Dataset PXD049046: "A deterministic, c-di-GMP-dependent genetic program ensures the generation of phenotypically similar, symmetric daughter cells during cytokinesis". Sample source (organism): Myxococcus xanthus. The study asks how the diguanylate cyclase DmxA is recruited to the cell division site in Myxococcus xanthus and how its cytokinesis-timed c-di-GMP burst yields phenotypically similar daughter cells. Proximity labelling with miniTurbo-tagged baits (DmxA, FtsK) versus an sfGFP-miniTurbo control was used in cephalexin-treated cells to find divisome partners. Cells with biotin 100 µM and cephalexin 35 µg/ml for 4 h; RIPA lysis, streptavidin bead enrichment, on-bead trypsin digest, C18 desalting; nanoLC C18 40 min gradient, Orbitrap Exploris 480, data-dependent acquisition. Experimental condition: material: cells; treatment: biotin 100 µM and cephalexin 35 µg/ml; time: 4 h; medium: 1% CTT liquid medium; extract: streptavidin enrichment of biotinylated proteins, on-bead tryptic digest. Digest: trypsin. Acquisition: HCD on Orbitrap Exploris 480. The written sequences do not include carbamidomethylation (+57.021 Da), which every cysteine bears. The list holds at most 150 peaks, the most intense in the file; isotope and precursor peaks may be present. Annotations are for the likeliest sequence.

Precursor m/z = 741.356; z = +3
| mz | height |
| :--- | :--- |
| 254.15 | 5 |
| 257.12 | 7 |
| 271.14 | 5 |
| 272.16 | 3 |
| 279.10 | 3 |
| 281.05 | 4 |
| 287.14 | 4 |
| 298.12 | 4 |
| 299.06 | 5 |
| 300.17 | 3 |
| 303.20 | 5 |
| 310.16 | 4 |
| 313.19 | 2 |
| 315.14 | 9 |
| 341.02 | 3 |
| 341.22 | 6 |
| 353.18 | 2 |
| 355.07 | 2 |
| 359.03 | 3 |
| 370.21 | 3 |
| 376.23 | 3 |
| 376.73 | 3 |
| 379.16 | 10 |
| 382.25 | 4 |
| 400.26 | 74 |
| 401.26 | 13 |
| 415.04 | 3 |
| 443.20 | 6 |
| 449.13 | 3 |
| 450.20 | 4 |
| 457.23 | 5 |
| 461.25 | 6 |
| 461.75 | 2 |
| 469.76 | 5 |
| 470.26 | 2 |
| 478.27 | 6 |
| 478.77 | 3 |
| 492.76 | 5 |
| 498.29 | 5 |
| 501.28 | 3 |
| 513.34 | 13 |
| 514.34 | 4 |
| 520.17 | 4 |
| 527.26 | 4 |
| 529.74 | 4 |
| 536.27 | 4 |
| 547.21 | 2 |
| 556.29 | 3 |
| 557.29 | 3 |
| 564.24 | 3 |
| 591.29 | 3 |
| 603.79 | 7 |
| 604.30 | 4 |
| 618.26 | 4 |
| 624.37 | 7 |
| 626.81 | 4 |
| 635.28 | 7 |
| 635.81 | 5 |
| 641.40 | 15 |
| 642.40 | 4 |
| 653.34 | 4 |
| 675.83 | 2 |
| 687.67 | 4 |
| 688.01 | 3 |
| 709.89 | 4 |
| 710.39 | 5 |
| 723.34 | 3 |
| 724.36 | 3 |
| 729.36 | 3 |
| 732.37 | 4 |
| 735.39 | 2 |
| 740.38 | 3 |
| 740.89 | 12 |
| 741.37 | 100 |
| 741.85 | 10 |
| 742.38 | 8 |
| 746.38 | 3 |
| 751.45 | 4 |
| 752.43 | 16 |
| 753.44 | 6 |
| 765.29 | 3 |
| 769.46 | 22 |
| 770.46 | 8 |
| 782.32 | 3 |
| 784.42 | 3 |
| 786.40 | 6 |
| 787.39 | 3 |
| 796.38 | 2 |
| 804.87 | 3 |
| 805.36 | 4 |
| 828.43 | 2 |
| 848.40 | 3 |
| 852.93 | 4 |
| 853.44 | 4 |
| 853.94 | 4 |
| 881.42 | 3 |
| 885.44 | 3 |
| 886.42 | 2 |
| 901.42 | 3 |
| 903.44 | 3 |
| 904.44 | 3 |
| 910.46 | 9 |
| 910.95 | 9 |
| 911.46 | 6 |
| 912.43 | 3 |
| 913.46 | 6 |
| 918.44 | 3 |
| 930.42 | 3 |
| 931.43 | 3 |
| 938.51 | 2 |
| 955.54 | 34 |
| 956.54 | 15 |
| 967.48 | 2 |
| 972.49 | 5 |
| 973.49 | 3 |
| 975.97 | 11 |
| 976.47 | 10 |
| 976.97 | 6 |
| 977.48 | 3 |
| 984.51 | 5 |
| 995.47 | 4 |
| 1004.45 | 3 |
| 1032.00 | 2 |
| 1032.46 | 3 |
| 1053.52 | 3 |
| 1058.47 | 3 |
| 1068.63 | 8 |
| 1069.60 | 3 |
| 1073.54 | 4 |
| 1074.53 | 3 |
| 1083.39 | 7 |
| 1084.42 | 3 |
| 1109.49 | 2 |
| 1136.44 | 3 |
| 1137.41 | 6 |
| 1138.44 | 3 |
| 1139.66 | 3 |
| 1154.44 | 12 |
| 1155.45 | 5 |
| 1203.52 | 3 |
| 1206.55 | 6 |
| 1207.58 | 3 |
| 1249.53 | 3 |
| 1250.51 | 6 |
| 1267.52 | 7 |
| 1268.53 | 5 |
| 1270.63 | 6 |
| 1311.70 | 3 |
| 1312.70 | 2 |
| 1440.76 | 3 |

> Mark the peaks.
[(303.20, "y3"), (400.26, "y4"), (513.34, "y5"), (641.40, "y6"), (769.46, "y7"), (955.54, "y8"), (478.27, "y8 2+"), (1068.63, "y9"), (1139.66, "y10"), (1311.70, "y12"), (1440.76, "y13"), (379.16, "b3"), (450.20, "b4"), (564.24, "b5"), (635.28, "b6"), (782.32, "b7"), (1154.44, "b11"), (1267.52, "b12"), (382.25, "y4-H2O"), (624.37, "y6-NH3"), (752.43, "y7-NH3"), (938.51, "y8-NH3"), (469.76, "y8-NH3 2+"), (995.47, "y18-NH3 2+"), (547.21, "b5-NH3"), (618.26, "b6-NH3"), (765.29, "b7-NH3"), (1136.44, "b11-H2O"), (1137.41, "b11-NH3"), (1203.52, "b12-CH4SO"), (1250.51, "b12-NH3"), (254.15, "internal PVG"), (257.12, "internal QQ"), (300.17, "internal LW"), (315.14, "internal WQ"), (370.21, "internal QQL"), (443.20, "internal WQQ"), (449.13, "internal M(ox)EGD"), (556.29, "internal LWQQ"), (401.26, "y4 iso1"), (470.26, "y8-NH3 2+ iso1"), (478.77, "y8 2+ iso1"), (514.34, "y5 iso1"), (642.40, "y6 iso1"), (753.44, "y7-NH3 iso1"), (770.46, "y7 iso1"), (956.54, "y8 iso1"), (1155.45, "b11 iso1"), (1268.53, "b12 iso1"), (1312.70, "y12 iso1")]

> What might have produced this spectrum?
1) SQYANAM(ox)EGDALWQQLPVGK (prob. 0.99)